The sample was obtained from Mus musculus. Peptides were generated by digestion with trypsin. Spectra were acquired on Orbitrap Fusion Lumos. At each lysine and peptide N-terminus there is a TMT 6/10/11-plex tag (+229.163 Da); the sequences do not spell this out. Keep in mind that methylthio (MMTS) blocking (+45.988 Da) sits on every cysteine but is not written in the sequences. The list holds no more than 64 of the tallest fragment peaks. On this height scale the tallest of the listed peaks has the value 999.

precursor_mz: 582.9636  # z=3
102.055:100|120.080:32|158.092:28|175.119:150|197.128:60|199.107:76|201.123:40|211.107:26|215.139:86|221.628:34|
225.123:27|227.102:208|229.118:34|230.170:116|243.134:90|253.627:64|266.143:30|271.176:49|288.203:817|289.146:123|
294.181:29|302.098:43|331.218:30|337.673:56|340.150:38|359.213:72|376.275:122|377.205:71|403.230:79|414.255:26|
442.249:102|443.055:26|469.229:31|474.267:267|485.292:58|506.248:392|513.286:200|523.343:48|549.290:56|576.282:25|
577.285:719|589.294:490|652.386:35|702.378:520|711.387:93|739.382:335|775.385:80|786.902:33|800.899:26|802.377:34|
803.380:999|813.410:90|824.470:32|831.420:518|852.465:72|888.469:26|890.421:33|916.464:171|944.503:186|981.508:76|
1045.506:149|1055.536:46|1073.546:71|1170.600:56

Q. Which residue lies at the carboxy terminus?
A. Residue: arginine (R).

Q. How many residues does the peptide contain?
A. The peptide has 13 residues.

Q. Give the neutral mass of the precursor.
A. Using (m/z − 1.00728) × 3, the mass is 1745.869 Da.

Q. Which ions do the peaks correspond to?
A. 175.119 [y1], 288.203 [y2], 403.230 [y3], 474.267 [y4], 589.294 [y5], 702.378 [y6], 831.420 [y7], 944.503 [y8], 1073.546 [y9], 1170.600 [y10], 377.205 [b1], 506.248 [b2], 577.285 [b3], 803.380 [b5], 916.464 [b6], 1045.506 [b7], 158.092 [y1-NH3], 271.176 [y2-NH3], 813.410 [y7-H2O], 1055.536 [y9-H2O], 442.249 [b2-CH4SO], 513.286 [b3-CH4SO], 739.382 [b5-CH4SO], 852.465 [b6-CH4SO], 981.508 [b7-CH4SO], 549.290 [a3], 775.385 [a5], 888.469 [a6], 199.107 [int PE-CO], 201.123 [int LD-CO], 215.139 [int EI-CO], 225.123 [int EI-H2O], 227.102 [int PE], 229.118 [int LD], 243.134 [int EI], 302.098 [int DAD], 469.229 [int PEIE], 102.055 [E immonium], 230.170 [whole tag]

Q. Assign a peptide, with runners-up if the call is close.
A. M[Oxidation]EAPEIELDADLR
Certainty: 99%

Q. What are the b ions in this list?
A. b1, b2, b3, b5, b6 and b7.